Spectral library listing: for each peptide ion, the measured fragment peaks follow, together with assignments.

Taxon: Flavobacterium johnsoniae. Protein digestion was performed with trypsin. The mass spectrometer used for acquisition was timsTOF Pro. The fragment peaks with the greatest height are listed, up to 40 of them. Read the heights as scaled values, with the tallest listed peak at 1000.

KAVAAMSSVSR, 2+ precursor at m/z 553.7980
<pre>
267.106 -> 17
299.200 -> 15
301.206 -> 15
370.250 -> 18 b4
385.258 -> 29
386.674 -> 15
404.183 -> 22
409.683 -> 17
416.231 -> 47
441.269 -> 18
486.187 -> 16
525.757 -> 16
535.286 -> 15 y5
537.205 -> 16
540.285 -> 14
541.266 -> 26
573.327 -> 26
592.799 -> 21
666.325 -> 96 y6
696.285 -> 25
705.358 -> 14
709.377 -> 14
720.417 -> 125
722.424 -> 36
730.375 -> 20
737.360 -> 89 y7
739.362 -> 34
790.384 -> 35 y8-H2O
808.401 -> 242 y8
832.454 -> 18
907.460 -> 163 y9
963.512 -> 21
977.499 -> 19
978.508 -> 160 y10
994.422 -> 27
1071.572 -> 37
1089.578 -> 165
1090.565 -> 22
1106.606 -> 1000 parent
1108.608 -> 263
</pre>
Conf.: 0.90

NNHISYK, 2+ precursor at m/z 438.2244
<pre>
212.067 -> 156 b2-NH3
251.138 -> 143
262.095 -> 216
304.103 -> 177
338.182 -> 234 internal HIS
348.148 -> 389 b3-H2O
366.152 -> 384 b3
381.202 -> 232 y6²⁺
397.212 -> 1000 y3
400.696 -> 189
429.705 -> 370 parent-NH3²⁺
434.215 -> 173
447.300 -> 125
452.224 -> 218 internal NHIS
462.205 -> 277 b4-NH3
480.224 -> 240
492.222 -> 262
501.256 -> 130
506.235 -> 146
510.290 -> 535 y4
515.218 -> 175
520.276 -> 166
531.232 -> 341
533.222 -> 182
549.247 -> 334 b5-NH3
559.200 -> 148
566.266 -> 196 b5
621.283 -> 565
621.360 -> 215
632.262 -> 189
647.353 -> 757 y5
649.295 -> 135
657.331 -> 148
663.202 -> 202
698.282 -> 147
761.401 -> 146 y6
771.375 -> 929
816.253 -> 164
832.328 -> 161
841.390 -> 354
</pre>
Conf.: 0.99

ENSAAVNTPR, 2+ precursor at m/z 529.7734
<pre>
222.088 -> 173
293.126 -> 212
338.142 -> 158
339.066 -> 25
366.142 -> 149
444.247 -> 150
458.605 -> 28
487.256 -> 132 y4
497.254 -> 317
502.171 -> 252
503.744 -> 243
526.262 -> 237
586.336 -> 1000 y5
593.176 -> 208
650.317 -> 301
657.371 -> 879 y6
728.399 -> 472 y7
731.445 -> 39
780.399 -> 86
815.437 -> 82 y8
825.419 -> 283
833.121 -> 237
</pre>
Conf.: 0.90